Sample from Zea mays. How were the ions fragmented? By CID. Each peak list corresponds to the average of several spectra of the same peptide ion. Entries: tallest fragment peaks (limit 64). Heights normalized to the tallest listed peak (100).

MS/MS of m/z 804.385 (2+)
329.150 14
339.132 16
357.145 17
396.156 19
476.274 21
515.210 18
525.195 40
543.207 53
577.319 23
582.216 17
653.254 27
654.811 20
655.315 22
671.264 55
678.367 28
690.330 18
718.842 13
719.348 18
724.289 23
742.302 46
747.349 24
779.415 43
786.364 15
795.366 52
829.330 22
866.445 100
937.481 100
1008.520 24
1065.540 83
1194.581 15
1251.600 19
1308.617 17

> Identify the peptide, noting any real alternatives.
GGGGAGGEGAASTTTSTLR
Certainty: 99%

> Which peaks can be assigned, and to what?
476.274 [y4] | 577.319 [y5] | 678.367 [y6] | 779.415 [y7] | 866.445 [y8] | 937.481 [y9] | 1008.520 [y10] | 1065.540 [y11] | 1194.581 [y12] | 1251.600 [y13] | 1308.617 [y14] | 654.811 [y14(2+)] | 690.330 [y15(2+)] | 718.842 [y16(2+)] | 747.349 [y17(2+)] | 357.145 [b6] | 543.207 [b8] | 671.264 [b10] | 742.302 [b11] | 829.330 [b12] | 339.132 [b6-H2O] | 396.156 [b7-H2O] | 525.195 [b8-H2O] | 582.216 [b9-H2O] | 653.254 [b10-H2O] | 724.289 [b11-H2O] | 329.150 [a6] | 515.210 [a8] | 795.366 [p-H2O(2+)] | 655.315 [y14(2+) M+1] | 719.348 [y16(2+) M+1]

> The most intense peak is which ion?
You are looking at y8 at m/z 866.445, which corresponds to the last 8 residues (STTTSTLR), charge 1+.

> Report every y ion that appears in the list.
y4, y5, y6, y7, y8, y9, y10, y11, y12, y13, y14, y15, y16 and y17.